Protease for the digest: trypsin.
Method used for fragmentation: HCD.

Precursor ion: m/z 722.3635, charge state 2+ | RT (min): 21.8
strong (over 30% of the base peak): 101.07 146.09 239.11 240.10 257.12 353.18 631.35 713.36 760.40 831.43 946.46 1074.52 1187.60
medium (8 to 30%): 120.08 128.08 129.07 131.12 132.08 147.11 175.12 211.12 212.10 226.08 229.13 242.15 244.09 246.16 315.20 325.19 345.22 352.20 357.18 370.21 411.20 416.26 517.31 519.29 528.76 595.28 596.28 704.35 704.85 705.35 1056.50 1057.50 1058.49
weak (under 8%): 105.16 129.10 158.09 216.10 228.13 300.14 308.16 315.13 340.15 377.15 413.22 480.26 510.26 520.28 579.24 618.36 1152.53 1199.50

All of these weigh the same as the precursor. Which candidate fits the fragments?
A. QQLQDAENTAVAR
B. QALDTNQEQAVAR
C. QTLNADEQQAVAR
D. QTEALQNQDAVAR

A, sequence QQLQDAENTAVAR. Matched b and y ions stand at 13 for A, 4 for B, 4 for C and 4 for D.

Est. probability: 0.99
Labelled peaks: 101.07 -> a1, 158.09 -> y1-NH3, 175.12 -> y1, 216.10 -> internal-NT, 229.13 -> a2, 239.11 -> b2-H2O, 240.10 -> b2-NH3, 242.15 -> internal-QL, 244.09 -> internal-QD, 246.16 -> y2, 257.12 -> b2, 315.13 -> internal-QDA, 345.22 -> y3, 352.20 -> b3-H2O, 353.18 -> b3-NH3, 357.18 -> internal-LQD, 370.21 -> b3, 416.26 -> y4, 480.26 -> b4-H2O, 517.31 -> y5, 528.76 -> y10-H2O²⁺, 595.28 -> b5-H2O, 631.35 -> y6, 713.36 -> precursor-H2O²⁺, 760.40 -> y7, 831.43 -> y8, 946.46 -> y9, 1056.50 -> y10-H2O, 1074.52 -> y10, 1187.60 -> y11